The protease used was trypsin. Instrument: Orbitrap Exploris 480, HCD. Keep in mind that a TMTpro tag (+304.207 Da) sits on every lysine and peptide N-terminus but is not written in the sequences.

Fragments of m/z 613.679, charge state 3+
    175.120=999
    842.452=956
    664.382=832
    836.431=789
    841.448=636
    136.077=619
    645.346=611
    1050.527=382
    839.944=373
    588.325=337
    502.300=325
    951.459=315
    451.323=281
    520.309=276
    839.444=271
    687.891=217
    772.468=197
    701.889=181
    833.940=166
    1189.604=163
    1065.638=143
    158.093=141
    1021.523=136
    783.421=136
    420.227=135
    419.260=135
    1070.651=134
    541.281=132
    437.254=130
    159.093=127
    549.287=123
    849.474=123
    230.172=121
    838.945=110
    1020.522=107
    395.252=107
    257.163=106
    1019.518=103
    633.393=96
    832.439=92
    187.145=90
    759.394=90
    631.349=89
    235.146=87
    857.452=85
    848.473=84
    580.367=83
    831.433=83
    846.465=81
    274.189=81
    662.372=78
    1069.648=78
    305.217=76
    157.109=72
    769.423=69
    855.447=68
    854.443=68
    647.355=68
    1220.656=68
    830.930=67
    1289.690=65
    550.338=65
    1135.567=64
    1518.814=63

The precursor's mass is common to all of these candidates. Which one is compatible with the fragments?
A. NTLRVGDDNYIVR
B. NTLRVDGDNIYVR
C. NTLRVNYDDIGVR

Option: B; peptide: NTLRVDGDNIYVR. The b and y ions that match come to 14 for A, 18 for B and 9 for C.

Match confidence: 99%
Annotated peaks: 175.120 (y(1)), 664.382 (y(5)), 836.431 (y(7)), 136.077 (imm. Y), 645.346 (b(9)++), 1050.527 (y(9)), 588.325 (b(8)++), 502.300 (b(6)++), 951.459 (y(8)), 520.309 (b(2)), 772.468 (b(4)-NH3), 701.889 (b(10)++), 1189.604 (y(10)-NH3), 158.093 (y(1)-NH3), 783.421 (b(11)++), 420.227 (y(3)-NH3), 419.260 (b(1)), 437.254 (y(3)), 395.252 (b(4)++), 257.163 (y(2)-NH3), 633.393 (b(3)), 274.189 (y(2)), 305.217 (cleaved tag), 157.109 (y(1)-H2O), 647.355 (y(5)-NH3), 1289.690 (b(9)), 550.338 (y(4))